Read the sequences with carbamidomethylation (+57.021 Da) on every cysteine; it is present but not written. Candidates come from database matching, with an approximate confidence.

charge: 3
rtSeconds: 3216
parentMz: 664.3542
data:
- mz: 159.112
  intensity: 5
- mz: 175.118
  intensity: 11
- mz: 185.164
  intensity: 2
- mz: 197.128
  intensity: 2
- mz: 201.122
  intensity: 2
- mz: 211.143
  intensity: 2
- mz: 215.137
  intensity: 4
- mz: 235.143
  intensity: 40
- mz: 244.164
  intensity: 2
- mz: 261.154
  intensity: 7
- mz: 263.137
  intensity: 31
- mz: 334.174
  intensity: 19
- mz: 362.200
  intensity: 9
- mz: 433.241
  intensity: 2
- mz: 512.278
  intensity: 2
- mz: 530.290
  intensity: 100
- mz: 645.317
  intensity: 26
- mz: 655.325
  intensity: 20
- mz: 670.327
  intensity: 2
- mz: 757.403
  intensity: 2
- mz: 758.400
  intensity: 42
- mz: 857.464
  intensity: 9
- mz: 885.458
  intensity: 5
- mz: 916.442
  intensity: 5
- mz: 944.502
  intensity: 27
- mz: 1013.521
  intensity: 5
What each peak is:
m/z 197.128: internal-TL-18
m/z 201.122: internal-LS
m/z 215.137: internal-TL
m/z 235.143: a2
m/z 261.154: y2
m/z 263.137: b2
m/z 334.174: b3
m/z 362.200: y3
m/z 433.241: b4
m/z 512.278: y5-18
m/z 530.290: y5
m/z 645.317: y6
m/z 758.400: y7
m/z 857.464: y8
m/z 916.442: b10-18
m/z 944.502: y9
Proposed peptide: VYAVNTGAGTLSVIDPATNK
Match probability: 99%
Modified residues: none
Chemical formula: C87H143N23O30
Theoretical neutral mass: 1990.0371 Da
Intensity explained: 85%
Bonds covered: 10 of 19
Order not fixed by the main ion series: V1-Y2, N5-L11, P16-A17, N19-K20

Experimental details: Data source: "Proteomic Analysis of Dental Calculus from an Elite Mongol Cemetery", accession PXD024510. The sample: organism: Homo sapiens; material: dental calculus (archaeological); extract: SP3 protein extraction, trypsin digest. The proteins had been digested by trypsin. Instrument = Q Exactive.